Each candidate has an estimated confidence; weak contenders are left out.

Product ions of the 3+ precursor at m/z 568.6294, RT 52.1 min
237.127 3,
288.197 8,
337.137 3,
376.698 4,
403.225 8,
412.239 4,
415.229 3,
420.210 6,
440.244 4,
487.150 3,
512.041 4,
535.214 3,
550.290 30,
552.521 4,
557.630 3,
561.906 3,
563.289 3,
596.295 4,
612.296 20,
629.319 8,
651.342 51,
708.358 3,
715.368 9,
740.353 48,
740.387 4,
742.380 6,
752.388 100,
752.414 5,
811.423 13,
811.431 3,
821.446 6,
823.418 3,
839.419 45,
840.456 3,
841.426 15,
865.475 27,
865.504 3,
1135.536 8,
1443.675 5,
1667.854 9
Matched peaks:
m/z 288.197: y2
m/z 376.698: y6(2+)
m/z 403.225: y3
m/z 420.210: b8(2+)
m/z 440.244: b4
m/z 550.290: y4
m/z 596.295: internal PVGDQV
m/z 612.296: b6
m/z 651.342: y5
m/z 740.353: b7
m/z 752.388: y6
m/z 811.423: a8
m/z 839.419: b8
m/z 865.475: y7
Top candidate: KDPVGDQVITTFDIR
How sure: almost certain
Mods: none; Molecular formula: C75H122N20O25; Theoretical neutral mass: 1702.8890 Da; Precursor error: -13.3 ppm; Backbone bonds with an ion: 9 of 14; Measured neutral mass: 1702.866 Da

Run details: Proteins were digested with trypsin.